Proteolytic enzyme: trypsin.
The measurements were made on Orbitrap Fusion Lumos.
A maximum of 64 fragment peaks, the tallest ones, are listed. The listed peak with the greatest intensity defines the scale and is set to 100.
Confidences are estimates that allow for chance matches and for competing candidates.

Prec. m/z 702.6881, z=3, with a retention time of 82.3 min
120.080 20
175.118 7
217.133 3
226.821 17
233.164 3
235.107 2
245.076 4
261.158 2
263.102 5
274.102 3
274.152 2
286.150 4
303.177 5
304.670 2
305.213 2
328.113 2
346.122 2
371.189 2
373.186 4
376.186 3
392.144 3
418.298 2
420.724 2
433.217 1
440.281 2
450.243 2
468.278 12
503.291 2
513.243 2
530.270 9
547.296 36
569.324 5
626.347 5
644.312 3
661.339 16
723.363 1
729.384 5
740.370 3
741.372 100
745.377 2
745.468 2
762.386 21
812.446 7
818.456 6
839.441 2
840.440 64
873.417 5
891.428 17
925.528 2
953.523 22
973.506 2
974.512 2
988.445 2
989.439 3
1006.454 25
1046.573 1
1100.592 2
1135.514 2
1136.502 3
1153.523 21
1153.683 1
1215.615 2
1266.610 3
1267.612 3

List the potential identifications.
- [+304.2071]-YTGDVLFDETNPFQR (confident)

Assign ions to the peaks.
741.372 b4
840.440 b5
547.296 y4
1006.454 y8
953.523 b6
762.386 y6
1153.523 y9
120.080 Imm-F
891.428 y7
661.339 y5
468.278 b1
530.270 y4-NH3
175.118 y1
812.446 a5
263.102 internal FD
569.324 b2
873.417 y7-H2O
626.347 b3
303.177 y2
373.186 y6-NH3^2+
286.150 y2-NH3
245.076 internal DE
644.312 y5-NH3
1267.612 y10 isotope
233.164 internal LF-CO
376.186 internal LFD
392.144 internal FDE
1266.610 y10
1136.502 y9-NH3
274.102 internal TGD
450.243 y3
988.445 y8-H2O
925.528 a6
513.243 y13^3+
235.107 internal FD-CO
1135.514 y9-H2O
261.158 internal LF
305.213 whole tag
274.152 y4^2+
1215.615 b8
328.113 internal DET-H2O
1100.592 b7
440.281 a1
346.122 internal DET
433.217 y3-NH3
723.363 b4-H2O